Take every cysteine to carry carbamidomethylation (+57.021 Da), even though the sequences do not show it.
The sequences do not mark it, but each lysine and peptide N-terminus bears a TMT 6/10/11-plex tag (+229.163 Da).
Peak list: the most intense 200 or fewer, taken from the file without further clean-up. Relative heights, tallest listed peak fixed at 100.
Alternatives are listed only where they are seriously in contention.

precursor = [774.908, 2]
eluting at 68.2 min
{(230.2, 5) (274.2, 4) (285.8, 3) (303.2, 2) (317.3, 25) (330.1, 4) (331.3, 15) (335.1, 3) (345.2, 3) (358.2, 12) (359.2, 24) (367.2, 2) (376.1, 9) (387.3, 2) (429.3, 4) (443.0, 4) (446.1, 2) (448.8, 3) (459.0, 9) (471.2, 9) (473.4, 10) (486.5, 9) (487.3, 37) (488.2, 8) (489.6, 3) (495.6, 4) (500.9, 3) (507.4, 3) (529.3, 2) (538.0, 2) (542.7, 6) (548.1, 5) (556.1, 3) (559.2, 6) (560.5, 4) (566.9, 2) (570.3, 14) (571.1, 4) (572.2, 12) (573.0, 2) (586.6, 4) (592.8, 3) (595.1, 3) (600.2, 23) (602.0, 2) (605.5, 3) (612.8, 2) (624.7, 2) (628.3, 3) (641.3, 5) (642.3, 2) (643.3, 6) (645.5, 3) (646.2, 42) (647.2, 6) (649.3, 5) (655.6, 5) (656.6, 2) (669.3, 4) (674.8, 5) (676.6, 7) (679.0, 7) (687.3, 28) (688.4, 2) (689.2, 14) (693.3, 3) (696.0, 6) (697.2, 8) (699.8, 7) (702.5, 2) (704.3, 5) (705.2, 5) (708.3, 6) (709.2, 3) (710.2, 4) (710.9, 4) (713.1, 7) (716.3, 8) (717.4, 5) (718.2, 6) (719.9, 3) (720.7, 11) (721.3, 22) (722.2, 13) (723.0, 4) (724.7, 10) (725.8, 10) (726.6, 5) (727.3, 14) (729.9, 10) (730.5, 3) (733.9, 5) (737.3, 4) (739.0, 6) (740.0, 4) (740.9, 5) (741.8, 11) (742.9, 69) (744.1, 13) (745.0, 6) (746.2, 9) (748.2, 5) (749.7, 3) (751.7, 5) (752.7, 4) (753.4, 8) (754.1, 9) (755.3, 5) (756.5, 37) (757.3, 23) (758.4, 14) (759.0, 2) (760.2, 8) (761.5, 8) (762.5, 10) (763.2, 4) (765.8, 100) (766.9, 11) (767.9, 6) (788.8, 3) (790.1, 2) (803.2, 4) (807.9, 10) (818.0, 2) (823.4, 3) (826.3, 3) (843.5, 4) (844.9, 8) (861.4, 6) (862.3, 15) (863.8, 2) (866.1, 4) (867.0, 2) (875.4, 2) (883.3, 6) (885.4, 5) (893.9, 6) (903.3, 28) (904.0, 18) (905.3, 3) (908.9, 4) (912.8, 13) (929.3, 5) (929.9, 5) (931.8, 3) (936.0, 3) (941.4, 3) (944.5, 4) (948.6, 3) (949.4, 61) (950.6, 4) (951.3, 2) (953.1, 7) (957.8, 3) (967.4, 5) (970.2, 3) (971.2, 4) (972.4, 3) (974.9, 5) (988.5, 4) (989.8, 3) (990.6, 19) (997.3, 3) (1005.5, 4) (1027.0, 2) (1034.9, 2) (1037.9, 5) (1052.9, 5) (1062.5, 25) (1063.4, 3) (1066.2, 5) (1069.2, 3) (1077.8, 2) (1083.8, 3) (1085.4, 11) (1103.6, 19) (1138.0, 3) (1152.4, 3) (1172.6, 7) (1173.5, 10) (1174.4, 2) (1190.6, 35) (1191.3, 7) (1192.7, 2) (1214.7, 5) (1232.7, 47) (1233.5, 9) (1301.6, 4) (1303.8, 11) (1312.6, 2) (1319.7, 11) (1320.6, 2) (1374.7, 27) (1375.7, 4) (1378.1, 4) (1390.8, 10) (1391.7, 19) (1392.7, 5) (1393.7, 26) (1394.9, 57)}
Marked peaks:
* 317.3 = y3
* 559.2 = y5
* 646.2 = y6
* 862.3 = y8
* 949.4 = y9
* 1062.5 = y10
* 1190.6 = y11
* 359.2 = b1
* 487.3 = b2
* 600.2 = b3
* 687.3 = b4
* 903.3 = b6
* 990.6 = b7
* 1103.6 = b8
* 1232.7 = b9
* 1303.8 = b10
* 1374.7 = b11
* 1173.5 = y11-NH3
* 669.3 = b4-H2O
* 756.5 = b5-H2O
* 885.4 = b6-H2O
* 1085.4 = b8-H2O
* 331.3 = a1
* 572.2 = a3
* 765.8 = precursor-H2O++
* 488.2 = b2 isotope
* 647.2 = y6 isotope
* 688.4 = b4 isotope
* 1063.4 = y10 isotope
* 1174.4 = y11-NH3 isotope
* 1233.5 = b9 isotope
* 1375.7 = b11 isotope
Rank 1: EQLSSESLEAAR
Confidence in the match: near certain, 99%
Not ruled out: -
Modifications: only the fixed ones; Elemental formula: C61[13C]4H110N17[15N]O25; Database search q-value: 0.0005; From protein: 60S ribosomal protein L10 (PAPYR_5334, A0ABQ8UHV8); Position in protein: 58-69; Organism: Paratrimastix pyriformis; Precursor neutral mass: 1547.801 Da; Residues the ladder does not order: S5-E6

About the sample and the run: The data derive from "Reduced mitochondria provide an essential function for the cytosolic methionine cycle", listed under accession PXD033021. organism=Paratrimastix pyriformis. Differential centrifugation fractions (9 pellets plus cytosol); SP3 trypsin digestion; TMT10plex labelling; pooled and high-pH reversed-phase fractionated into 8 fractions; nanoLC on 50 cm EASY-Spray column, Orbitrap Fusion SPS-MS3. Sample conditions: material: cells; tmt channels: differential centrifugation subcellular fractions (LOPIT). Proteins were proteolysed with trypsin. The mass spectrometer used was Orbitrap Fusion, with CID as the fragmentation method. MS2 resolution: low (0.5 m/z tolerance).